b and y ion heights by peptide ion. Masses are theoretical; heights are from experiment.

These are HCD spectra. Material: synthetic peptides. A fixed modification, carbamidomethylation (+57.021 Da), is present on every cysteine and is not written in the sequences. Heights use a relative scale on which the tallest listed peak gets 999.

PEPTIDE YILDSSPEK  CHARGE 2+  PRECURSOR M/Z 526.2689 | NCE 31
m_z:775.383; RelativeIntensity:999; id:y7
m_z:277.155; RelativeIntensity:280; id:b2
m_z:776.383; RelativeIntensity:226; id:b7
m_z:373.208; RelativeIntensity:213; id:y3
m_z:662.299; RelativeIntensity:190; id:y6
m_z:547.272; RelativeIntensity:186; id:y5
m_z:147.113; RelativeIntensity:133; id:y1
m_z:888.467; RelativeIntensity:114; id:y8
m_z:460.240; RelativeIntensity:67; id:y4
m_z:505.266; RelativeIntensity:42; id:b4
m_z:276.155; RelativeIntensity:36; id:y2
m_z:388.195; RelativeIntensity:6; id:y7 2+

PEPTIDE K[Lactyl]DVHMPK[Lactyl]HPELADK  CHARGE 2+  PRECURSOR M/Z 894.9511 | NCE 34
m_z:1106.584; RelativeIntensity:999; id:y9
m_z:552.278; RelativeIntensity:783; id:b4
m_z:672.356; RelativeIntensity:756; id:y6
m_z:683.318; RelativeIntensity:518; id:b5
m_z:1117.546; RelativeIntensity:305; id:b8
m_z:446.261; RelativeIntensity:279; id:y4
m_z:316.150; RelativeIntensity:271; id:b2
m_z:1237.625; RelativeIntensity:220; id:y10
m_z:333.177; RelativeIntensity:217; id:y3
m_z:415.219; RelativeIntensity:191; id:b3
m_z:980.487; RelativeIntensity:152; id:b7
m_z:687.845; RelativeIntensity:145; id:y11 2+
m_z:809.415; RelativeIntensity:135; id:y7
m_z:262.140; RelativeIntensity:111; id:y2
m_z:147.113; RelativeIntensity:101; id:y1
m_z:559.277; RelativeIntensity:101; id:b8 2+
m_z:1374.683; RelativeIntensity:91; id:y11
m_z:821.898; RelativeIntensity:80; id:b13 2+

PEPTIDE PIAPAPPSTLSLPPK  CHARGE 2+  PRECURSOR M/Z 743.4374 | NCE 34
m_z:341.218; RelativeIntensity:999; id:y3
m_z:244.166; RelativeIntensity:209; id:y2
m_z:147.113; RelativeIntensity:115; id:y1
m_z:454.302; RelativeIntensity:70; id:y4
m_z:654.419; RelativeIntensity:57; id:y6
m_z:211.144; RelativeIntensity:45; id:b2
m_z:379.234; RelativeIntensity:44; id:b4
m_z:282.181; RelativeIntensity:44; id:b3

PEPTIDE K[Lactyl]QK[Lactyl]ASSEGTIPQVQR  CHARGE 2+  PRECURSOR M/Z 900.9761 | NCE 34
m_z:627.357; RelativeIntensity:999; id:y5
m_z:1201.617; RelativeIntensity:576; id:y11
m_z:1272.654; RelativeIntensity:533; id:y12
m_z:329.182; RelativeIntensity:416; id:b2
m_z:1472.770; RelativeIntensity:414; id:y13
m_z:529.298; RelativeIntensity:413; id:b3
m_z:898.510; RelativeIntensity:317; id:y8
m_z:1114.585; RelativeIntensity:228; id:y10
m_z:175.119; RelativeIntensity:169; id:y1
m_z:600.335; RelativeIntensity:129; id:b4
m_z:1027.553; RelativeIntensity:119; id:y9
m_z:740.441; RelativeIntensity:109; id:y6
m_z:303.178; RelativeIntensity:81; id:y2
m_z:530.305; RelativeIntensity:72; id:y4
m_z:841.489; RelativeIntensity:68; id:y7
m_z:402.246; RelativeIntensity:64; id:y3
m_z:687.367; RelativeIntensity:23; id:b5

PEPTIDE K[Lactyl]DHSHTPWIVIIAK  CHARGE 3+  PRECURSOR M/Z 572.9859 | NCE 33
m_z:147.113; RelativeIntensity:999; id:y1
m_z:656.471; RelativeIntensity:519; id:y6
m_z:218.150; RelativeIntensity:503; id:y2
m_z:470.305; RelativeIntensity:448; id:y8 2+
m_z:587.786; RelativeIntensity:424; id:b9 2+
m_z:531.244; RelativeIntensity:410; id:b8 2+
m_z:677.300; RelativeIntensity:400; id:b5
m_z:778.348; RelativeIntensity:382; id:b6
m_z:543.386; RelativeIntensity:374; id:y5
m_z:842.550; RelativeIntensity:370; id:y7
m_z:331.234; RelativeIntensity:359; id:y3
m_z:339.154; RelativeIntensity:285; id:b5 2+
m_z:389.678; RelativeIntensity:277; id:b6 2+
m_z:939.603; RelativeIntensity:277; id:y8
m_z:444.318; RelativeIntensity:212; id:y4
m_z:637.320; RelativeIntensity:177; id:b10 2+
m_z:316.150; RelativeIntensity:133; id:b2
m_z:540.241; RelativeIntensity:129; id:b4
m_z:1061.480; RelativeIntensity:100; id:b8
m_z:1174.564; RelativeIntensity:92; id:b9
m_z:453.209; RelativeIntensity:89; id:b3

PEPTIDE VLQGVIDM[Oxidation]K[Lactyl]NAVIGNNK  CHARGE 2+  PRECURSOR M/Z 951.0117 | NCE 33
m_z:432.220; RelativeIntensity:999; id:y4
m_z:545.304; RelativeIntensity:776; id:y5
m_z:398.240; RelativeIntensity:423; id:b4
m_z:497.308; RelativeIntensity:245; id:b5
m_z:1404.715; RelativeIntensity:243; id:y12
m_z:644.373; RelativeIntensity:222; id:y6
m_z:1291.631; RelativeIntensity:205; id:y11
m_z:1029.569; RelativeIntensity:200; id:y9
m_z:213.160; RelativeIntensity:198; id:b2
m_z:715.410; RelativeIntensity:163; id:y7
m_z:147.113; RelativeIntensity:157; id:y1
m_z:829.453; RelativeIntensity:153; id:y8
m_z:261.156; RelativeIntensity:131; id:y2
m_z:1176.604; RelativeIntensity:130; id:y10
m_z:1560.805; RelativeIntensity:130; id:y14
m_z:341.218; RelativeIntensity:102; id:b3
m_z:375.199; RelativeIntensity:94; id:y3

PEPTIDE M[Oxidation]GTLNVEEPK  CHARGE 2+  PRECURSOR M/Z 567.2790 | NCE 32
m_z:244.166; RelativeIntensity:999; id:y2
m_z:205.064; RelativeIntensity:563; id:b2
m_z:828.446; RelativeIntensity:420; id:y7
m_z:502.251; RelativeIntensity:411; id:y4
m_z:147.113; RelativeIntensity:398; id:y1
m_z:601.319; RelativeIntensity:364; id:y5
m_z:306.112; RelativeIntensity:314; id:b3
m_z:373.208; RelativeIntensity:149; id:y3
m_z:358.185; RelativeIntensity:130; id:y6 2+
m_z:929.494; RelativeIntensity:96; id:y8
m_z:986.515; RelativeIntensity:86; id:y9
m_z:419.196; RelativeIntensity:66; id:b4
m_z:533.239; RelativeIntensity:53; id:b5
m_z:465.251; RelativeIntensity:8; id:y8 2+

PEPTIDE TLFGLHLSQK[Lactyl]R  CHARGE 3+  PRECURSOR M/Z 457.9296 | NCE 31
m_z:579.325; RelativeIntensity:999; id:y9 2+
m_z:420.738; RelativeIntensity:636; id:y6 2+
m_z:703.410; RelativeIntensity:520; id:y5
m_z:590.326; RelativeIntensity:394; id:y4
m_z:215.139; RelativeIntensity:348; id:b2
m_z:175.119; RelativeIntensity:283; id:y1
m_z:505.791; RelativeIntensity:178; id:y8 2+
m_z:477.280; RelativeIntensity:169; id:y7 2+
m_z:840.469; RelativeIntensity:148; id:y6
m_z:503.294; RelativeIntensity:139; id:y3
m_z:252.150; RelativeIntensity:65; id:y3 2+
m_z:635.867; RelativeIntensity:59; id:y10 2+
m_z:1010.574; RelativeIntensity:15; id:y8
m_z:532.313; RelativeIntensity:14; id:b5
m_z:375.235; RelativeIntensity:14; id:y2
m_z:499.277; RelativeIntensity:11; id:b9 2+
m_z:352.208; RelativeIntensity:9; id:y5 2+
m_z:953.553; RelativeIntensity:4; id:y7
m_z:782.456; RelativeIntensity:4; id:b7

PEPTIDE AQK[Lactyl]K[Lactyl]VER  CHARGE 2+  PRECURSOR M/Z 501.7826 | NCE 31
m_z:803.462; RelativeIntensity:999; id:y5
m_z:603.346; RelativeIntensity:526; id:y4
m_z:200.103; RelativeIntensity:374; id:b2
m_z:175.119; RelativeIntensity:327; id:y1
m_z:403.230; RelativeIntensity:292; id:y3
m_z:304.162; RelativeIntensity:214; id:y2
m_z:402.235; RelativeIntensity:214; id:y5 2+
m_z:400.219; RelativeIntensity:170; id:b3
m_z:466.264; RelativeIntensity:110; id:y6 2+
m_z:600.335; RelativeIntensity:36; id:b4
m_z:699.404; RelativeIntensity:18; id:b5
m_z:931.521; RelativeIntensity:17; id:y6
m_z:828.446; RelativeIntensity:14; id:b6
m_z:302.177; RelativeIntensity:12; id:y4 2+
m_z:300.671; RelativeIntensity:4; id:b4 2+

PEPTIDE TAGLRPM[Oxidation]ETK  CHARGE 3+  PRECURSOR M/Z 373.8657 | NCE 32
m_z:474.253; RelativeIntensity:999; id:y8 2+
m_z:509.771; RelativeIntensity:464; id:y9 2+
m_z:248.160; RelativeIntensity:420; id:y2
m_z:173.092; RelativeIntensity:322; id:b2
m_z:147.113; RelativeIntensity:225; id:y1
m_z:445.742; RelativeIntensity:65; id:y7 2+
m_z:621.291; RelativeIntensity:38; id:y5
m_z:872.429; RelativeIntensity:26; id:b8
m_z:436.718; RelativeIntensity:24; id:b8 2+
m_z:389.200; RelativeIntensity:21; id:y6 2+
m_z:377.203; RelativeIntensity:14; id:y3
m_z:743.387; RelativeIntensity:12; id:b7
m_z:311.149; RelativeIntensity:8; id:y5 2+
m_z:524.238; RelativeIntensity:8; id:y4
m_z:777.392; RelativeIntensity:5; id:y6
m_z:487.242; RelativeIntensity:3; id:b9 2+
m_z:298.679; RelativeIntensity:2; id:b6 2+
m_z:947.498; RelativeIntensity:1; id:y8

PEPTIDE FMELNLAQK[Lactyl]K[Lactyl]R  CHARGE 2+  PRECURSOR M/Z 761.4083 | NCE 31
m_z:774.447; RelativeIntensity:999; id:y5
m_z:1001.574; RelativeIntensity:813; id:y7
m_z:279.116; RelativeIntensity:607; id:b2
m_z:408.159; RelativeIntensity:552; id:b3
m_z:703.410; RelativeIntensity:505; id:y4
m_z:175.119; RelativeIntensity:398; id:y1
m_z:887.531; RelativeIntensity:370; id:y6
m_z:1243.700; RelativeIntensity:326; id:y9
m_z:1114.658; RelativeIntensity:306; id:y8
m_z:375.235; RelativeIntensity:282; id:y2
m_z:575.351; RelativeIntensity:228; id:y3
m_z:521.243; RelativeIntensity:75; id:b4
m_z:635.286; RelativeIntensity:62; id:b5
m_z:748.370; RelativeIntensity:55; id:b6
m_z:1374.741; RelativeIntensity:23; id:y10
m_z:947.466; RelativeIntensity:23; id:b8
m_z:1147.582; RelativeIntensity:15; id:b9
m_z:819.407; RelativeIntensity:13; id:b7
m_z:1347.698; RelativeIntensity:4; id:b10
m_z:557.833; RelativeIntensity:3; id:y8 2+
m_z:622.354; RelativeIntensity:1; id:y9 2+

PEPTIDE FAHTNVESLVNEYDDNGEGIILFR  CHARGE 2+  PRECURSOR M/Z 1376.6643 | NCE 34
m_z:356.172; RelativeIntensity:999; id:b3
m_z:904.525; RelativeIntensity:904; id:y8
m_z:1018.568; RelativeIntensity:641; id:y9
m_z:670.331; RelativeIntensity:627; id:b6
m_z:1133.595; RelativeIntensity:571; id:y10
m_z:571.262; RelativeIntensity:531; id:b5
m_z:1654.771; RelativeIntensity:494; id:y14
m_z:175.119; RelativeIntensity:486; id:y1
m_z:718.461; RelativeIntensity:447; id:y6
m_z:799.373; RelativeIntensity:420; id:b7
m_z:457.219; RelativeIntensity:362; id:b4
m_z:1248.622; RelativeIntensity:353; id:y11
m_z:1753.839; RelativeIntensity:326; id:y15
m_z:1411.685; RelativeIntensity:267; id:y12
m_z:1098.558; RelativeIntensity:254; id:b10
m_z:886.405; RelativeIntensity:252; id:b8
m_z:999.489; RelativeIntensity:233; id:b9
m_z:548.355; RelativeIntensity:212; id:y4
m_z:1540.728; RelativeIntensity:209; id:y13
m_z:435.271; RelativeIntensity:205; id:y3
m_z:322.187; RelativeIntensity:152; id:y2
m_z:1953.955; RelativeIntensity:148; id:y17
m_z:1866.923; RelativeIntensity:98; id:y16

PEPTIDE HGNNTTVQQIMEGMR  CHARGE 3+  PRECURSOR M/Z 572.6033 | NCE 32
m_z:175.119; RelativeIntensity:999; id:y1
m_z:623.264; RelativeIntensity:438; id:y5
m_z:625.269; RelativeIntensity:268; id:b6
m_z:736.348; RelativeIntensity:212; id:y6
m_z:363.181; RelativeIntensity:167; id:y3
m_z:864.407; RelativeIntensity:133; id:y7
m_z:852.396; RelativeIntensity:130; id:b8
m_z:492.223; RelativeIntensity:124; id:y4
m_z:490.731; RelativeIntensity:123; id:b9 2+
m_z:992.465; RelativeIntensity:102; id:y8
m_z:724.337; RelativeIntensity:97; id:b7
m_z:980.454; RelativeIntensity:84; id:b9
m_z:423.173; RelativeIntensity:78; id:b4
m_z:524.221; RelativeIntensity:39; id:b5
m_z:309.131; RelativeIntensity:38; id:b3
m_z:306.159; RelativeIntensity:29; id:y2
m_z:368.678; RelativeIntensity:26; id:y6 2+
m_z:1192.581; RelativeIntensity:24; id:y10
m_z:1091.534; RelativeIntensity:23; id:y9
m_z:705.825; RelativeIntensity:21; id:b13 2+
m_z:677.314; RelativeIntensity:19; id:b12 2+
m_z:195.088; RelativeIntensity:14; id:b2
m_z:1093.538; RelativeIntensity:13; id:b10